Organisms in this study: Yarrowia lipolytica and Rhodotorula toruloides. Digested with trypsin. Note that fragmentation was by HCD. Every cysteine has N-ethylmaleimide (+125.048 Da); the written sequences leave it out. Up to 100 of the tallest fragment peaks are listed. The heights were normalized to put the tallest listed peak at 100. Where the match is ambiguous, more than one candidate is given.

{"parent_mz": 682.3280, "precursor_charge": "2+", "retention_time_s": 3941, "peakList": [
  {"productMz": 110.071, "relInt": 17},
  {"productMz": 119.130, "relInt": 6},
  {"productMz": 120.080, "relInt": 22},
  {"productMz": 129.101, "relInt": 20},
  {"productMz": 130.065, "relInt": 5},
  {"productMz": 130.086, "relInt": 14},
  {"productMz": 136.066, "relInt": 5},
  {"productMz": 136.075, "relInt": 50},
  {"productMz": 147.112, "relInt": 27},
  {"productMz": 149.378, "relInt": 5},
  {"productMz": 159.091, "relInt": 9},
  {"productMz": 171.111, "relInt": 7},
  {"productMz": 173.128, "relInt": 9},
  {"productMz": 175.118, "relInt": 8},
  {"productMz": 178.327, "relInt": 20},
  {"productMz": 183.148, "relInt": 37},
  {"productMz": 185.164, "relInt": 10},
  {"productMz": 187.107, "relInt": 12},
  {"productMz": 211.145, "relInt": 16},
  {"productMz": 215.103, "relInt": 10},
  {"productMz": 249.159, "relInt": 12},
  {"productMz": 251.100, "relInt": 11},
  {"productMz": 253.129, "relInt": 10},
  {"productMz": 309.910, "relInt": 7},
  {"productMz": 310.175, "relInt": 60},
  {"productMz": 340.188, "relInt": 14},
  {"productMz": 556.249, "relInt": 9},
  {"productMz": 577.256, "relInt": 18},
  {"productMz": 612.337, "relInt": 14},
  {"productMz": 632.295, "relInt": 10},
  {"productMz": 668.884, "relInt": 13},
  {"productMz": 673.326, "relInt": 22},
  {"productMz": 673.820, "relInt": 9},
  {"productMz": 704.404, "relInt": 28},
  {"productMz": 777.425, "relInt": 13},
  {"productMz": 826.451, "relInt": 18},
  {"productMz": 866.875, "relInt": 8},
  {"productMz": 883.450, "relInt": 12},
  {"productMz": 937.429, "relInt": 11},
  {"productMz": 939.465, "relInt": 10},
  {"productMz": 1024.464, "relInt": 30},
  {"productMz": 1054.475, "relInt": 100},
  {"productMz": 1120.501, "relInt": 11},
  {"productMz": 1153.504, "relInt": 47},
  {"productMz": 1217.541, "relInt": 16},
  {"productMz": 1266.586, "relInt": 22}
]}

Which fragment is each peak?
y1 +K	147.112
y2 +Y	310.175
y8	937.429
y9 +S	1024.464
y10 +E	1153.504
y10++	577.256
y11 +L	1266.586
b2 +PL	211.145
b3 +E	340.188
b10	1054.475
b11 +Y	1217.541
y1-H2O	129.101
y1-NH3	130.086
a2	183.148
prec-H2O++	673.326
prec-NH3++	673.820
immonium Y	136.075

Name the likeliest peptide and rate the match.
1. PLESGSRPDDYK - 99%